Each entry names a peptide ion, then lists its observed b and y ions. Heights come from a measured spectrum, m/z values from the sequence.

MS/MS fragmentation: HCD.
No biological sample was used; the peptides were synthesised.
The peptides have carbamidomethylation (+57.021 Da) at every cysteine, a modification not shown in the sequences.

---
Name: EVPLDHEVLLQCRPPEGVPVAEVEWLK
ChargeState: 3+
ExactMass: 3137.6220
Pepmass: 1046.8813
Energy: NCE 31
mass: [147.113, 229.118, 260.197, 326.171, 446.276, 554.282, 575.319, 674.387, 691.341, 717.358, 775.417, 803.430, 820.384, 853.467, 874.467, 892.462, 919.452, 933.483, 956.983, 985.494, 997.512, 1032.536, 1035.028, 1054.054, 1070.588, 1110.596, 1133.089, 1145.620, 1160.130, 1168.607, 1224.651, 1226.678, 1233.128, 1282.662, 1293.181, 1347.184, 1350.694, 1407.236, 1433.709, 1455.763, 1549.826]
rel_int: [5553, 3610, 6943, 10000, 7497, 278, 3610, 2777, 5553, 278, 1388, 1111, 2222, 555, 1667, 555, 1388, 1667, 833, 833, 2777, 1388, 4167, 3610, 5000, 4443, 833, 555, 5553, 2222, 5833, 833, 4720, 555, 2222, 1388, 1943, 833, 833, 1667, 1667]
ion: ["y1+", "b2+", "y2+", "b3+", "y3+", "b5+", "y4+", "y5+", "b6+", "b12++", "y14++", "y6+", "b7+", "y15++", "y7+", "b15++", "b8+", "y16++", "b16++", "b17++", "y17++", "b9+", "b18++", "y18++", "y9+", "y19++", "b20++", "b10+", "y20++", "b21++", "y21++", "y11+", "b22++", "b23++", "y22++", "b24++", "y23++", "y24++", "b12+", "y25++", "y14+"]

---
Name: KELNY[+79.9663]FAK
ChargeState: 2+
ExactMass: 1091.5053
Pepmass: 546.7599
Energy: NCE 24
mass: [147.113, 218.150, 258.145, 365.218, 371.229, 473.707, 485.272, 608.248, 722.291, 728.302, 835.375, 875.370, 946.407, 964.418]
rel_int: [4199, 1500, 1100, 1100, 900, 200, 300, 800, 2400, 1500, 9302, 2200, 9199, 10000]
ion: ["y1+", "y2+", "b2+", "y3+", "b3+", "b7++", "b4+", "y4+", "y5+", "b5+", "y6+", "b6+", "b7+", "y7+"]

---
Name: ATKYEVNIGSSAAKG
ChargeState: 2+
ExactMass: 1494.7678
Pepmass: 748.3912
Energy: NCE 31
mass: [173.092, 204.134, 275.171, 301.187, 433.241, 464.250, 520.273, 577.294, 593.293, 662.349, 690.378, 692.361, 712.873, 804.421, 903.489, 919.488, 1032.532, 1195.595, 1292.648]
rel_int: [2000, 5098, 1899, 2300, 1700, 4399, 1400, 6499, 2600, 8799, 2400, 2700, 2000, 5698, 5801, 1801, 7100, 10000, 1899]
ion: ["b2+", "y2+", "y3+", "b3+", "y5+", "b4+", "y6+", "y7+", "b5+", "y13++", "y8+", "b6+", "y14++", "y9+", "y10+", "b8+", "y11+", "y12+", "b13+"]

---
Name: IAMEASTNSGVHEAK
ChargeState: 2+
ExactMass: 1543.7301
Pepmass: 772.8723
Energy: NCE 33
mass: [147.113, 185.128, 218.150, 316.169, 347.193, 445.212, 484.251, 515.252, 516.249, 550.770, 583.320, 615.291, 640.341, 680.812, 716.330, 727.373, 841.416, 942.464, 1029.496, 1100.533, 1198.552, 1229.576, 1327.595, 1360.616, 1398.632, 1431.653]
rel_int: [1500, 7598, 2100, 2000, 1200, 1700, 5098, 400, 800, 1200, 300, 1400, 2200, 3999, 2100, 2700, 3401, 4500, 10000, 8999, 600, 5298, 600, 2800, 400, 800]
ion: ["y1+", "b2+", "y2+", "b3+", "y3+", "b4+", "y4+", "y10++", "b5+", "y11++", "y5+", "y12++", "y6+", "y13++", "y14++", "y7+", "y8+", "y9+", "y10+", "y11+", "b12+", "y12+", "b13+", "y13+", "b14+", "y14+"]

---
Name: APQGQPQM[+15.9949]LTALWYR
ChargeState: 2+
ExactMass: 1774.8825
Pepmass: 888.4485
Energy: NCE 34
mass: [169.097, 175.119, 297.156, 338.182, 354.177, 482.236, 524.262, 637.346, 647.834, 708.383, 809.430, 922.515, 1069.550, 1294.661, 1479.741]
rel_int: [4138, 5518, 2069, 2069, 3794, 4827, 4138, 2413, 2759, 2759, 5518, 4482, 1379, 10000, 1379]
ion: ["b2+", "y1+", "b3+", "y2+", "b4+", "b5+", "y3+", "y4+", "y10++", "y5+", "y6+", "y7+", "y8+", "y10+", "y12+"]

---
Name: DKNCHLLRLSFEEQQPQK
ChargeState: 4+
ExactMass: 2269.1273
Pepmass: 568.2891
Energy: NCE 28
mass: [147.113, 328.134, 372.224, 500.283, 505.258, 539.298, 548.272, 590.958, 628.341, 676.342, 692.861, 751.902, 757.384, 808.444, 821.904, 885.933, 886.427, 949.963]
rel_int: [5000, 1666, 10000, 1666, 5000, 3333, 6665, 3333, 3333, 3333, 1666, 1666, 8335, 3333, 6665, 3333, 3333, 1666]
ion: ["y1+", "b5++", "y3+", "y4+", "b12+++", "y13+++", "b13+++", "b14+++", "y5+", "y16+++", "b11++", "y12++", "y6+", "y13++", "b13++", "b14++", "y7+", "b15++"]

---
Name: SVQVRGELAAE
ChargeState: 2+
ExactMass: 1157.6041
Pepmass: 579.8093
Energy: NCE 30
mass: [148.060, 187.108, 219.098, 290.135, 315.166, 435.246, 470.764, 570.336, 745.384, 756.400, 844.452, 869.484, 940.521, 972.511, 1011.558]
rel_int: [7202, 1600, 7798, 600, 400, 900, 1000, 700, 500, 2700, 1400, 4099, 10000, 2500, 3899]
ion: ["y1+", "b2+", "y2+", "y3+", "b3+", "b8++", "b9++", "b5+", "y7+", "b7+", "y8+", "b8+", "b9+", "y9+", "b10+"]

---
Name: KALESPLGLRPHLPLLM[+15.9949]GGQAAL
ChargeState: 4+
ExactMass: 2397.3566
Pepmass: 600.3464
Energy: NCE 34
mass: [132.102, 200.139, 203.139, 274.176, 313.223, 433.923, 442.266, 471.617, 503.968, 529.298, 533.324, 541.663, 579.358, 628.369, 647.377, 650.380, 666.384, 706.922, 709.070, 732.749, 733.749, 755.449, 756.428, 811.991, 868.533, 909.540, 935.540, 942.050, 970.561, 999.072, 1063.101, 1099.618]
rel_int: [10000, 600, 4299, 300, 400, 300, 500, 700, 800, 700, 800, 3701, 3401, 5098, 3201, 2600, 4700, 7598, 6201, 2800, 800, 600, 300, 3000, 3701, 100, 100, 1100, 200, 2400, 400, 100]
ion: ["y1+", "b2+", "y2+", "y3+", "b3+", "b12+++", "b4+", "b13+++", "b14+++", "b5+", "b10++", "b15+++", "b16+++", "b17+++", "b18+++", "b12++", "b19+++", "b13++", "b20+++", "b21+++", "y21+++", "b14++", "b22+++", "b15++", "b16++", "b9+", "y18++", "b17++", "b18++", "b19++", "b20++", "y11+"]

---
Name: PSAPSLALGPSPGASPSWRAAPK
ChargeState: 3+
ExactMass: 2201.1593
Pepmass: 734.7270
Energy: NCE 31
mass: [147.113, 185.092, 244.166, 256.129, 315.203, 353.182, 386.240, 408.230, 440.214, 456.756, 500.272, 535.791, 542.341, 553.298, 564.301, 612.828, 624.335, 656.344, 704.870, 728.420, 733.381, 737.419, 789.923, 794.441, 815.452, 825.442, 881.984, 912.505, 925.500, 974.026, 978.525, 980.008, 999.537, 1009.545, 1053.061, 1070.574, 1127.596, 1132.600, 1203.637, 1224.648, 1290.669, 1311.680, 1408.733, 1465.755, 1578.839, 1649.876]
rel_int: [700, 4399, 5200, 4199, 600, 300, 500, 500, 200, 1899, 1200, 300, 500, 1400, 200, 10000, 2600, 700, 3799, 400, 7998, 1700, 4700, 2300, 700, 3501, 1300, 6602, 1600, 7300, 1300, 300, 3301, 1300, 1100, 900, 1500, 200, 300, 4800, 200, 1000, 1801, 2000, 500, 300]
ion: ["y1+", "b2+", "y2+", "b3+", "y3+", "b4+", "y4+", "y7++", "b5+", "y8++", "y9++", "y10++", "y5+", "b6+", "y11++", "y12++", "b7+", "y13++", "y14++", "y6+", "y15++", "b8+", "y16++", "b9+", "y7+", "y17++", "y18++", "y8+", "y19++", "y20++", "b11+", "b21++", "y9+", "y21++", "y22++", "y10+", "y11+", "b13+", "b14+", "y12+", "b15+", "y13+", "y14+", "y15+", "y16+", "y17+"]

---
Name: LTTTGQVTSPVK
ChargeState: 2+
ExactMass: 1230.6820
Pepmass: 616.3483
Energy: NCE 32
mass: [147.113, 215.139, 246.181, 343.234, 379.724, 417.234, 430.266, 458.759, 509.282, 531.314, 559.806, 602.314, 630.382, 701.383, 758.441, 815.462, 889.463, 916.510, 1017.557, 1118.605]
rel_int: [3000, 5601, 700, 10000, 200, 200, 4900, 400, 600, 6401, 200, 400, 4800, 400, 2100, 9902, 200, 6299, 8799, 2000]
ion: ["y1+", "b2+", "y2+", "y3+", "y7++", "b4+", "y4+", "y9++", "y10++", "y5+", "y11++", "b6+", "y6+", "b7+", "y7+", "y8+", "b9+", "y9+", "y10+", "y11+"]

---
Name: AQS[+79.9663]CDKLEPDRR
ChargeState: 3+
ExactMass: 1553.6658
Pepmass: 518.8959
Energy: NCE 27
mass: [166.114, 175.119, 200.103, 272.154, 331.220, 336.675, 367.101, 393.217, 514.778, 543.300, 594.793, 642.159, 672.342, 678.292, 883.338, 1012.381, 1224.460]
rel_int: [7700, 900, 4700, 6899, 1300, 900, 600, 900, 800, 1300, 8799, 1000, 300, 10000, 300, 800, 1100]
ion: ["y2++", "y1+", "b2+", "y4++", "y2+", "y5++", "b3+", "y6++", "y8++", "y4+", "y9++", "b5+", "y5+", "y10++", "b7+", "b8+", "b10+"]

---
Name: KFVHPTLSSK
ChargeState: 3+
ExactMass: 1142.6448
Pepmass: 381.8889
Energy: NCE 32
mass: [147.113, 234.145, 256.653, 276.171, 305.179, 316.684, 321.177, 355.703, 375.239, 385.214, 434.261, 434.748, 499.277, 508.282, 512.298, 535.309, 632.361, 710.398, 769.420, 823.482]
rel_int: [4023, 8153, 435, 326, 109, 6412, 8259, 652, 1304, 6412, 5435, 326, 543, 1087, 3588, 7829, 10000, 217, 979, 109]
ion: ["y1+", "y2+", "b4++", "b2+", "b5++", "y6++", "y3+", "b6++", "b3+", "y7++", "y4+", "y8++", "b9++", "y9++", "b4+", "y5+", "y6+", "b6+", "y7+", "b7+"]

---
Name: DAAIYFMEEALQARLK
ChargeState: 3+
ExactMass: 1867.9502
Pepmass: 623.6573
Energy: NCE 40
mass: [147.113, 187.071, 258.108, 260.197, 371.193, 400.261, 416.298, 464.782, 487.335, 529.304, 594.824, 615.394, 668.358, 728.478, 749.890, 799.515, 928.557, 1057.600, 1188.641, 1335.709]
rel_int: [1000, 10000, 6499, 500, 500, 200, 800, 200, 1700, 600, 1200, 2900, 1200, 2400, 1100, 3401, 3401, 3401, 3000, 1000]
ion: ["y1+", "b2+", "b3+", "y2+", "b4+", "y7++", "y3+", "y8++", "y4+", "y9++", "y10++", "y5+", "y11++", "y6+", "y12++", "y7+", "y8+", "y9+", "y10+", "y11+"]